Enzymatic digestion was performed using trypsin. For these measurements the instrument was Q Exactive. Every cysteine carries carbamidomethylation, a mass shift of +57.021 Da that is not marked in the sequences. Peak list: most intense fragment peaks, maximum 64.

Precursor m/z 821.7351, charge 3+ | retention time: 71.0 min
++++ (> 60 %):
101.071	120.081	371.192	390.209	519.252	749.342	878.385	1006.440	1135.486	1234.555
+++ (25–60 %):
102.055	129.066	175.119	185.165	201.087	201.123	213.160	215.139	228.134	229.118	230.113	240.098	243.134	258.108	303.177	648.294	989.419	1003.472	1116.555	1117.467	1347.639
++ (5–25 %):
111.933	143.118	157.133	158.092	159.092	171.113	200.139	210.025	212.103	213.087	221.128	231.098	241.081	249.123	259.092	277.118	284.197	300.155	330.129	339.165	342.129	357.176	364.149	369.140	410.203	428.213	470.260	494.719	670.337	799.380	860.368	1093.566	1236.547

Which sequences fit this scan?
IEQVAEEFGILVEQETEESGAR (99%)

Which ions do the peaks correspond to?
immonium Q 101.071
immonium E 102.055
immonium F 120.081
internal-GA 129.066
internal-VA-CO 143.118
y1-NH3 158.092
internal-VA 171.113
y1 175.119
internal-LV-CO 185.165
internal-QV-CO 200.139
internal-AE 201.087
internal-VE-CO 201.123
internal-ET-H2O 213.087
internal-LV 213.160
a2 215.139
internal-QV 228.134
internal-VE 229.118
internal-EQ-CO 230.113
internal-ET 231.098
internal-EQ-H2O 240.098
internal-EE-H2O 241.081
b2 243.134
internal-EF-CO 249.123
internal-EQ 258.108
internal-EE 259.092
internal-EF 277.118
internal-GIL 284.197
internal-VAE 300.155
y3 303.177
internal-AEE 330.129
internal-EQV-H2O 339.165
internal-EQV 357.176
b3 371.192
y4 390.209
internal-EQVA 428.213
b4 470.260
y9-H2O++ 494.719
y5 519.252
y6 648.294
b6 670.337
y7 749.342
b7 799.380
y8-H2O 860.368
y8 878.385
y9-NH3 989.419
b9 1003.472
y9 1006.440
b10 1116.555
y10-H2O 1117.467
y10 1135.486
y11 1234.555
y12 1347.639